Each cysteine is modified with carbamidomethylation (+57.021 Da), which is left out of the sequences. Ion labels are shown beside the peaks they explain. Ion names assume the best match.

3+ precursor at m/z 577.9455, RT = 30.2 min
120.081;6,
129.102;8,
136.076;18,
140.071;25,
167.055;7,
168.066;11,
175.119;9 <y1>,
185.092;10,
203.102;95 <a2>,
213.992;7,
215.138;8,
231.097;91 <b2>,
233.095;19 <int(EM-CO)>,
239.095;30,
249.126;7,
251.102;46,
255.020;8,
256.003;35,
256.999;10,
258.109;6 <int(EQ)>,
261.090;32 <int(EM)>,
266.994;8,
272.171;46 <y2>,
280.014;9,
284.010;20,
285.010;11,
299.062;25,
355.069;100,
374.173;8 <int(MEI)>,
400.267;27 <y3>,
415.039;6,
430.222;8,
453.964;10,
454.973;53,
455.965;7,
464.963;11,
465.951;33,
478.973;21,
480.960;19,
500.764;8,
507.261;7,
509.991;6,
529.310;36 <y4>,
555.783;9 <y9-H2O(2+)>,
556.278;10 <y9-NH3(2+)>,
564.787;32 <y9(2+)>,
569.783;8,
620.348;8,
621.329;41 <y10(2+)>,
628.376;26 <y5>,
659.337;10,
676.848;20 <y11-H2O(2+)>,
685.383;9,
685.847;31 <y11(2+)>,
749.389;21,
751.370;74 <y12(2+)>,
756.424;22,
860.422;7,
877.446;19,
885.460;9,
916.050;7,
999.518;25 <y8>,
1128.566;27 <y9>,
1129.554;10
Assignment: TEMEIENEQVEKPR 0.99
Elemental formula: C71H118N20O28S | Calculated monoisotopic mass: 1730.8145 Da | Precursor mass error: +0.1 ppm | Explained intensity: 48% | From protein: Rab proteins geranylgeranyltransferase component A 1 (CHM, P24386) | Position in protein: 532-545 | Protein's organism: Homo sapiens | Precursor neutral mass: 1730.815 Da

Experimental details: Taxonomy: Homo sapiens. MS/MS fragmentation: HCD.